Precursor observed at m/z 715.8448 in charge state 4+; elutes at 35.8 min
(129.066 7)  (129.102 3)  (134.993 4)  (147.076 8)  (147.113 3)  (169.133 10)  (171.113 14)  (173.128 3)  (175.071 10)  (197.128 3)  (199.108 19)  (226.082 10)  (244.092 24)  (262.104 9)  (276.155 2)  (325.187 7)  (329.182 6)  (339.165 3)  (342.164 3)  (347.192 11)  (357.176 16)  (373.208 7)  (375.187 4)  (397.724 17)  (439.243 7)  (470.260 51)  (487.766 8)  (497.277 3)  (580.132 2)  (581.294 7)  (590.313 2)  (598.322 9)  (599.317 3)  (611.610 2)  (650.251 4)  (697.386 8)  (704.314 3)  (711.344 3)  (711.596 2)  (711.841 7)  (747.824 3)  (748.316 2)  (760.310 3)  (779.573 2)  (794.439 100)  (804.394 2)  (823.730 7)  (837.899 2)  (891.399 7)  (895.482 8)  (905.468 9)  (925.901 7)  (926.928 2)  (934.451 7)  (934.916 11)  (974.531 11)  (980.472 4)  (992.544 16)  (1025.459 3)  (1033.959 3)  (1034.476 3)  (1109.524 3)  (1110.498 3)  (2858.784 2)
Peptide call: SSSLPSHNGLEKEDGQDSPTPVQPPEK
Confidence: near certain, 99%
Also possible: nothing close
Mods: none
Chemical formula: C120H190N34O47
Calculated mass: 2859.3523 Da
Mass error: -0.8 ppm
Matched intensity: 81%
Cleavages seen: 15 of 26
Order not shown by the fragments: P5-L10, K12-D17
Ion assignments: y1-H2O 129.102; a2 147.076; y1 147.113; internal-PV-CO 169.133; internal-GL 171.113; b2 175.071; internal-PV 197.128; internal-PT 199.108; b3-H2O 244.092; b3 262.104; y2 276.155; internal-PVQ 325.187; a4 347.192; b4-H2O 357.176; y3 373.208; b4 375.187; y7++ 397.724; y8-H2O++ 439.243; y4 470.260; y9-H2O++ 487.766; y5-NH3 581.294; y5 598.322; y6 697.386; prec-H2O++++ 711.344; prec-H2O++++ 13C 711.596; prec-H2O++++ 13C2 711.841; y7 794.439; b17++ 891.399; y8 895.482; b18-H2O++ 925.901; b18++ 934.916; y9-H2O 974.531; b10 980.472; y9 992.544; b20-NH3++ 1025.459; b20++ 1033.959; b11 1109.524

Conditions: Source organism: Homo sapiens. Dissociation method: HCD.